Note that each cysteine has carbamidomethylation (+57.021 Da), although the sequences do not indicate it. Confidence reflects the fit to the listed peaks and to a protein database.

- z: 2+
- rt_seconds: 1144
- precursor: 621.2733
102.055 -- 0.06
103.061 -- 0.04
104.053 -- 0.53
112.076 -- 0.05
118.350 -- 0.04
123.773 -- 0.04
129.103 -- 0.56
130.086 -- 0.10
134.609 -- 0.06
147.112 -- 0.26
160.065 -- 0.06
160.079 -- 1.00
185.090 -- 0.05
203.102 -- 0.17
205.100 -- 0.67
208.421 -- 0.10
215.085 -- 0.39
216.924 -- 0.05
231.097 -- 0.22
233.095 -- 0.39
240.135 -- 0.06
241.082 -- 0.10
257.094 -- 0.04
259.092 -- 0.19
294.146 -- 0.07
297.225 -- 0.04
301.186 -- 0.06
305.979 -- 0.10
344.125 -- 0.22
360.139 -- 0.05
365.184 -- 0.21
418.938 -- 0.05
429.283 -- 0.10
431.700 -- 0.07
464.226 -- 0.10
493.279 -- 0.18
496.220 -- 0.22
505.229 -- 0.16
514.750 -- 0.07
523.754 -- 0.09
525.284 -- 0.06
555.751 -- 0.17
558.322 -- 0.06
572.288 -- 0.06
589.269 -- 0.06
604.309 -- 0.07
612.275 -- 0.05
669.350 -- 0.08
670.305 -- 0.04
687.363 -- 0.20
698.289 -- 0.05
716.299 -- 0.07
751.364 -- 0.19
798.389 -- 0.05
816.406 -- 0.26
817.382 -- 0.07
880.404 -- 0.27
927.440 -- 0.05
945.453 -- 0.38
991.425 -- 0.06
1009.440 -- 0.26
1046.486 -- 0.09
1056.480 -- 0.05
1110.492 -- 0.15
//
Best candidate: MTEEEEKAM[Oxidation]K
Probability correct: 0.99
Modified residues: oxidation on M9
Precursor error: +0.4 ppm
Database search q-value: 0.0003
Protein: Sodium/glucose cotransporter 1 (SLC5A1, P13866)
Position in protein: 620-629
Order not shown by the fragments: none
Ions assigned: 102.055 immonium E | 104.053 immonium M | 129.103 y(1)-H2O | 130.086 y(1)-NH3 | 147.112 y(1) | 203.102 int TE-CO | 205.100 a(2) | 215.085 b(2)-H2O | 231.097 int TE | 233.095 b(2) | 241.082 int EE-H2O | 259.092 int EE | 294.146 y(2) | 301.186 y(3)-CH4SO | 344.125 b(3)-H2O | 360.139 int TEE | 365.184 y(3) | 429.283 y(4)-CH4SO | 431.700 y(7)-H2O++ | 493.279 y(4) | 496.220 y(8)-H2O++ | 505.229 y(8)++ | 523.754 y(9)-CH4SO++ | 555.751 y(9)++ | 558.322 y(5)-CH4SO | 589.269 precursor-CH4SO++ | 604.309 y(5)-H2O | 687.363 y(6)-CH4SO | 751.364 y(6) | 816.406 y(7)-CH4SO | 880.404 y(7) | 945.453 y(8)-CH4SO | 991.425 y(8)-H2O | 1009.440 y(8) | 1110.492 y(9)

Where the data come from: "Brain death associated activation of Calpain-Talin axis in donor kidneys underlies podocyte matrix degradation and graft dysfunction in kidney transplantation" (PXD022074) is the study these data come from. Organism of origin: Homo sapiens. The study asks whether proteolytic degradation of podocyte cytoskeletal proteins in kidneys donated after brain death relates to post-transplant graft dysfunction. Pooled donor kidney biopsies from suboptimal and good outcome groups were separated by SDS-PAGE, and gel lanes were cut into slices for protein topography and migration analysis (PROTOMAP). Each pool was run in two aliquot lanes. Sample conditions: run type: fraction series; material: kidney cortex biopsy, pooled; fraction: gel slice 11. Proteolytic enzyme: trypsin. Instrument: Q Exactive HF.